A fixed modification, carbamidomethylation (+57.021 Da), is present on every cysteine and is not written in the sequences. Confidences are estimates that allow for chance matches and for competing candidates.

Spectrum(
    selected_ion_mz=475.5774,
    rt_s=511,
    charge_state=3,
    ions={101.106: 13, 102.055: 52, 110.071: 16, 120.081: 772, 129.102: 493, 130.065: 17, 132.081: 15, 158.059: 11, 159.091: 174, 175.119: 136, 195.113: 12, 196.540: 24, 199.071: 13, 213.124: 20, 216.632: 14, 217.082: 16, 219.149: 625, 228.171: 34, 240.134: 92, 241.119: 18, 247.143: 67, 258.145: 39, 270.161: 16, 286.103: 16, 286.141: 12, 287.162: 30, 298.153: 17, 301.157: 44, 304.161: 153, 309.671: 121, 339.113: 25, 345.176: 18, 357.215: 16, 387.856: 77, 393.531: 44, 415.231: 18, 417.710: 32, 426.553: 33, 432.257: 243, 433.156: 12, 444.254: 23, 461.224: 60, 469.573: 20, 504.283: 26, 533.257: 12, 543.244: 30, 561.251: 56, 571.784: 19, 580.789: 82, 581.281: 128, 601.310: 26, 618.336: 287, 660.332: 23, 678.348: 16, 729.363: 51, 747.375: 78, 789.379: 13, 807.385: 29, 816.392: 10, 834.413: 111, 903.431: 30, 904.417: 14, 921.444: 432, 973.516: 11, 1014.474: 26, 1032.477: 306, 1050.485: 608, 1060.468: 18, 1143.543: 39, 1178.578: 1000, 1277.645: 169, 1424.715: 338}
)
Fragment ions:
y1: 175.119
y2: 304.161
y3: 432.257
y3++: 216.632
y4: 618.336
y4++: 309.671
y5: 747.375
y6: 834.413
y6++: 417.710
y7: 921.444
y7++: 461.224
y8: 1050.485
y9: 1178.578
y9+++: 393.531
y10: 1277.645
y10+++: 426.553
b2: 247.143
b4: 504.283
b6: 678.348
b7: 807.385
y3-NH3: 415.231
y4-NH3: 601.310
y4-NH3++: 301.157
y5-H2O: 729.363
y6-H2O: 816.392
y7-H2O: 903.431
y7-NH3: 904.417
y8-H2O: 1032.477
y9-H2O++: 580.789
y9-NH3++: 581.281
b6-H2O: 660.332
b7-H2O: 789.379
a2: 219.149
precursor-H2O+++: 469.573
precursor: 1424.715
int(ES-H2O): 199.071
int(ES): 217.082
int(VK): 228.171
int(KE-H2O): 240.134
int(KE): 258.145
int(KES): 345.176
int(VKE): 357.215
int(ESSE): 433.156
imm K: 101.106
imm E: 102.055
imm F: 120.081
imm W: 159.091
Sequences that fit:
  FVKESSEWKER - 99%
Calculated monoisotopic mass: 1423.7096 Da; Share of listed intensity explained: 86%; Cleavages seen: 10 of 10; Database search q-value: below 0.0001; Order not shown by the fragments: none

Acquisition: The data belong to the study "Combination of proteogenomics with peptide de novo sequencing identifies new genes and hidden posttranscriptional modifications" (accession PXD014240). The sample material stems from Sordaria macrospora. Recorded for this sample: strain: R19027 (wild type); genotype: wild type; genome: PRJNA391581; material: mycelium; time: 7 days; medium: BMM liquid medium; method: trypsin digestion, pH 8. The digesting enzyme was trypsin.